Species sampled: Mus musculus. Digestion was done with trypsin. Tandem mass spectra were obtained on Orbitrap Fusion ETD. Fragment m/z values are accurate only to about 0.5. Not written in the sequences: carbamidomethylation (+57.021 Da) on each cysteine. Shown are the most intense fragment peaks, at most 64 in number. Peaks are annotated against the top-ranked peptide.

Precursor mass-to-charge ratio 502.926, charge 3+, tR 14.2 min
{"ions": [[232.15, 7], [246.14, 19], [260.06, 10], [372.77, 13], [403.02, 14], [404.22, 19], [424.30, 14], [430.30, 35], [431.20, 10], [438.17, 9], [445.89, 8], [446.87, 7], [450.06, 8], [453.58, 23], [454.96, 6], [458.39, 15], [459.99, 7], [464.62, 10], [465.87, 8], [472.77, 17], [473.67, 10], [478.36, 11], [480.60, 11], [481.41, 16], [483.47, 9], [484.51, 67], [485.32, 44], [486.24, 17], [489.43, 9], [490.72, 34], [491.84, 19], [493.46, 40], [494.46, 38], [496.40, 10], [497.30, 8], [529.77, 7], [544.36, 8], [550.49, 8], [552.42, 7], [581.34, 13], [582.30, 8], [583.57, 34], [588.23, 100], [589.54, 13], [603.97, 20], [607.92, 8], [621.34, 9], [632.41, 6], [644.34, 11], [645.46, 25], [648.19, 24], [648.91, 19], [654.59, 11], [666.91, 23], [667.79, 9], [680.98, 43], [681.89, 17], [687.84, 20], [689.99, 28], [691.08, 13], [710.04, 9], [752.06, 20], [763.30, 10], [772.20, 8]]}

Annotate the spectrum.
372.77 y6^2
430.30 y7^2
581.34 b10^2
588.23 y5
645.46 b11^2
648.19 b6
680.98 b12^2
689.99 y11^2
763.30 b7

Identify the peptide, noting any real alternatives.
  AGFSREDRLEQAK - almost certain

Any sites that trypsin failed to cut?
2 (after R5 and R8).